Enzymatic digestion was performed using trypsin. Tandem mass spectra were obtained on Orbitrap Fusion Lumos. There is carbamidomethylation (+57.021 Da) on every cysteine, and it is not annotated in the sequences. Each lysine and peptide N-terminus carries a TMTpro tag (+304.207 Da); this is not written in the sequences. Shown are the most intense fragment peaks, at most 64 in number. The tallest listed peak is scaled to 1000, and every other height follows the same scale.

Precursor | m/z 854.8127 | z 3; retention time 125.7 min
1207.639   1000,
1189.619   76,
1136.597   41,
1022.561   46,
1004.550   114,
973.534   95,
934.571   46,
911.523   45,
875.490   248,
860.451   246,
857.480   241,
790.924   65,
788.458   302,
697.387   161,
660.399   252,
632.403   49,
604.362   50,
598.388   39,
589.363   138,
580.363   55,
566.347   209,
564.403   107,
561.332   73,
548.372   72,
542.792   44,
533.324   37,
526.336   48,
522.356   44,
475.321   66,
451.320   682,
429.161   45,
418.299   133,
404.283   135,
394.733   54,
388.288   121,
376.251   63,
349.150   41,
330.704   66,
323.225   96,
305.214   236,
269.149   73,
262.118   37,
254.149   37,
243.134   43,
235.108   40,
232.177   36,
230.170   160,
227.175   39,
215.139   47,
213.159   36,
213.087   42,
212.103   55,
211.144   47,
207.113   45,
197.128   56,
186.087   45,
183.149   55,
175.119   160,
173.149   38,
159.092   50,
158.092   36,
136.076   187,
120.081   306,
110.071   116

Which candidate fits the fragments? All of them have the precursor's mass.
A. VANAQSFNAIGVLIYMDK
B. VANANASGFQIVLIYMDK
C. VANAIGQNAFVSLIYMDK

A = VANAQSFNAIGVLIYMDK. How many b and y ions does each candidate match? 14 for A, 10 for B and 9 for C.

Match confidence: very high
Peak annotations:
Imm-F 120.081
Imm-Y 136.076
internal-AN-CO 158.092
internal-AN 186.087
internal-SF-CO 207.113
internal-VL 213.159
internal-LI 227.175
internal-SF 235.108
internal-FN 262.118
tag ion 305.214
internal-SFN 349.150
b1 404.283
y1 451.320
b2 475.321
y2 566.347
b3 589.363
a4 632.403
b4 660.399
y3 697.387
b5 788.458
b6-H2O 857.480
y4 860.451
b6 875.490
y5 973.534
b7-H2O 1004.550
b7 1022.561
b8 1136.597
b9-H2O 1189.619
b9 1207.639